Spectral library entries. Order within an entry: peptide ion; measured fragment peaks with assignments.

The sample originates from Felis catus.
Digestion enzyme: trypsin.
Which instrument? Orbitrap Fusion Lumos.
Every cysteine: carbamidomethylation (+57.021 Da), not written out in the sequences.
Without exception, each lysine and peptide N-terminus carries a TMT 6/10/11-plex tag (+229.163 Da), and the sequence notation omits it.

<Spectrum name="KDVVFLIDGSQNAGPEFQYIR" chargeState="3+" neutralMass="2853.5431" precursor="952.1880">
<mz>524.334 580.876 351.731 450.799 694.931 1009.509 510.336 401.265 436.802 1080.550 1047.659 637.418 900.589 1466.704 1160.742 178.239 1194.587 726.393 566.880 1581.719 702.454 723.443 801.521 175.118 230.170 700.418 451.266 1388.852 752.961 888.006 579.325 758.455 1305.614 288.202 1177.577 1094.636 580.376 757.954 1132.751 502.340 1478.635 1019.659 872.596 1322.647 1477.627 1694.799 587.430 284.123 351.229 441.175 658.805 766.958 773.524 376.275 1717.180 740.007 739.816 283.139 384.286 387.165 1153.139 1807.864 549.952 1700.637</mz>
<intensity>100.0 88.0 61.9 53.8 47.7 46.4 35.0 32.8 28.8 28.1 26.4 21.6 21.4 20.2 18.9 18.2 17.4 17.4 15.8 14.9 14.1 14.0 11.9 11.7 10.5 9.4 9.1 8.6 8.4 7.4 7.4 7.3 6.9 6.6 6.3 6.1 6.1 6.0 6.0 6.0 6.0 5.9 5.6 5.4 5.3 5.3 5.3 5.2 5.0 4.9 4.9 4.9 4.9 4.8 4.8 4.8 4.6 4.5 4.3 4.3 4.3 4.3 4.1 4.0</intensity>
<ann>"b5^2+" "b6^2+" "b2^2+" "b4^2+" "b8^2+" "y8" "" "b3^2+" "" "y9" "b5" "b7^2+" "b4" "y13" "b6" "" "y10" "y5" "" "y14" "b2" "b9^2+" "b3" "y1" "intact tag" "" "y3" "b8" "" "b12^2+" "y4" "b10-18^2+ isotope" "y11-17" "y2" "" "" "" "b10-18^2+" "a6" "" "" "a5" "a4" "y11" "" "y15" "b1" "GPE internal" "" "" "" "b10^2+" "a3" "" "" "" "" "" "" "" "" "" "" ""</ann>
</Spectrum>
Assignment confidence: very strong

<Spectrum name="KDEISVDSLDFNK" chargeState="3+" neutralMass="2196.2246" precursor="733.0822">
<mz>623.358 230.170 780.929 416.252 752.414 516.310 637.387 351.731 666.875 473.329 376.276 490.319 1020.547 1067.557 472.795 952.529 664.890 458.797 727.078 861.431 120.081 680.426 657.871 1253.655 110.071 507.307 652.874 1310.730 1245.703 565.845 502.312 402.255 702.456 800.929 728.343 723.420 348.680 175.119 178.240 865.493 925.506 709.416 248.180 556.841 1011.547 551.845 714.358 944.573 1166.616 478.285 574.357 984.518 924.512 854.455 613.316 344.213 173.128 718.073 433.299 173.149 1091.583 1090.620 1031.605 922.442</mz>
<intensity>100.0 72.4 55.0 49.7 44.5 44.4 42.9 42.4 41.6 37.8 36.6 32.8 31.3 25.6 21.4 20.0 19.1 18.9 14.7 13.8 13.7 13.6 13.0 12.0 11.7 11.2 10.9 9.9 9.6 9.3 9.3 9.2 9.2 9.2 8.8 8.7 8.7 8.5 8.3 8.1 7.9 7.7 7.5 7.4 7.3 7.2 7.2 7.1 6.9 6.8 6.4 6.4 6.3 6.2 6.2 6.0 5.9 5.9 5.8 5.8 5.7 5.7 5.6 5.6</intensity>
<ann>"b7^2+" "intact tag" "b10^2+" "b3^2+" "y4" "b5^2+" "y3" "b2^2+" "b8^2+" "" "y1" "y2" "" "y7" "b4^2+" "y6" "" "" "p-18^3+" "" "F immonium" "" "b8-18^2+" "y9" "" "b5-18^2+" "" "" "b7" "b6^2+" "" "" "b2" "" "" "b9^2+" "" "" "" "y5" "" "" "" "b6-18^2+" "" "" "" "b4" "y8" "" "" "" "" "" "" "" "" "" "" "" "" "" "b5" ""</ann>
</Spectrum>
Assignment confidence: very strong